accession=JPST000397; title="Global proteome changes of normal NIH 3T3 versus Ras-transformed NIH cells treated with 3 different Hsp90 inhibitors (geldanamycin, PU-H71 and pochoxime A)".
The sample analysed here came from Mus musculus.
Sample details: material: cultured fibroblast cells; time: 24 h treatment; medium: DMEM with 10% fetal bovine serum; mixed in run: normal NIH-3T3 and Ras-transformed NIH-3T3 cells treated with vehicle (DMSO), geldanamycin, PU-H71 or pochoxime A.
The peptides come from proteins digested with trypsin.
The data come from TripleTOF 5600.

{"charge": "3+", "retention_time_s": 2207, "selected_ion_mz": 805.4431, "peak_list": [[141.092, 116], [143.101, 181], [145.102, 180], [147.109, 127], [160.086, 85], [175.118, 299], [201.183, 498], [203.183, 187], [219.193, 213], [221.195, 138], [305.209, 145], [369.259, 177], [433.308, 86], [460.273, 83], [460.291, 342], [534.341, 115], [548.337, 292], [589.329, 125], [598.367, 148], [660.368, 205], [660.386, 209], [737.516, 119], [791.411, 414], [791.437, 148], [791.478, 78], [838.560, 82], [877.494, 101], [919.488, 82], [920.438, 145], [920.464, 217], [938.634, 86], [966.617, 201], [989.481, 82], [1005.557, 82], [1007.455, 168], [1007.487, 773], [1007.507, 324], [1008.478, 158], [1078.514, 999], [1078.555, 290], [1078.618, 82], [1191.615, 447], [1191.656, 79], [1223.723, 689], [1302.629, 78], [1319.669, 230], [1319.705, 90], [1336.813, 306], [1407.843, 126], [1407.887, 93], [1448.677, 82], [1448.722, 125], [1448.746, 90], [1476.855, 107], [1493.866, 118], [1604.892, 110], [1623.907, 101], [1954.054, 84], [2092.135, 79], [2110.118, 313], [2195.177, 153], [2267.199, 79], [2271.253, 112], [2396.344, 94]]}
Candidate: [+304.2054]-K[+304.2054]TQEQLASEMAELTAR, 0.99
Modifications: an iTRAQ 8-plex tag on the N-terminus and an iTRAQ 8-plex tag on K1
Share of listed intensity explained: 55%
Cleavages seen: 13 of 15
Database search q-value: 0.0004
Precursor neutral mass: 2413.307 Da
Peak identities: y10 = 1078.514, y9 = 1007.487, b5 = 1223.723, y11 = 1191.615, y7 = 791.411, y4 = 460.291, b6 = 1336.813, y1 = 175.118, b4++ = 548.337, y12 = 1319.669, b6-NH3++ = 660.386, y6 = 660.368, b3 = 966.617, b1++ = 369.259, y8 = 920.438, b7 = 1407.843, y5 = 589.329, y13 = 1448.722, b1 = 737.516, b8-H2O = 1476.855, b9 = 1623.907, a3 = 938.634, b2 = 838.560, y9-H2O = 989.481, b4-NH3 = 1078.618, y12-NH3 = 1302.629